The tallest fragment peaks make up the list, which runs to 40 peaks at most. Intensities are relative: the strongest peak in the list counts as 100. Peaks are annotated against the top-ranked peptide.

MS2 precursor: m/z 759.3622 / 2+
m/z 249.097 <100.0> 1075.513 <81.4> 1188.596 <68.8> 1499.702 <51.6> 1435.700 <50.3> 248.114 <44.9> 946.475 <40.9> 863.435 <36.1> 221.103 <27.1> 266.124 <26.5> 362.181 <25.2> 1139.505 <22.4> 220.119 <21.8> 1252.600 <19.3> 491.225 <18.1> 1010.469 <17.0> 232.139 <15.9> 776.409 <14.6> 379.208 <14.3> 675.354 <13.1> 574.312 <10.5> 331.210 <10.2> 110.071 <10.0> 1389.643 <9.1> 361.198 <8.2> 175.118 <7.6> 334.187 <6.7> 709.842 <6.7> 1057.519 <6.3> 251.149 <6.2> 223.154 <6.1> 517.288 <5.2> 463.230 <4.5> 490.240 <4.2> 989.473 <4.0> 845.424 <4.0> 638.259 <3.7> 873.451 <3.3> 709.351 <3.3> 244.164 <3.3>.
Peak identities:
249.097 → b2-NH3
1075.513 → y10-CH4SO
1188.596 → y11-CH4SO
248.114 → b2-H2O
946.475 → y9-CH4SO
863.435 → y8
266.124 → b2
362.181 → b3-NH3
1139.505 → y10
1252.600 → y11
491.225 → b4-NH3
1010.469 → y9
232.139 → y2
776.409 → y7
379.208 → b3
675.354 → y6
574.312 → y5
331.210 → y3
110.071 → imm(H)
1389.643 → y12
361.198 → b3-H2O
175.118 → y1
251.149 → int. HI
223.154 → int. HI-CO
517.288 → y4
490.240 → b4-H2O
845.424 → y8-H2O
638.259 → b5-NH3
Proposed sequence: QHIEM(ox)STTGWVGR
Probability: 0.99
Modifications: oxidation on M5
Calculated monoisotopic mass: 1516.7093 Da
Explained intensity: 77%

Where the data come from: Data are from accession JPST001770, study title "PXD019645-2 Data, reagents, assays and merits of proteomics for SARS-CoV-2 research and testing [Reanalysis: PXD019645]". The protease used was trypsin. Spectra from Orbitrap Fusion Lumos.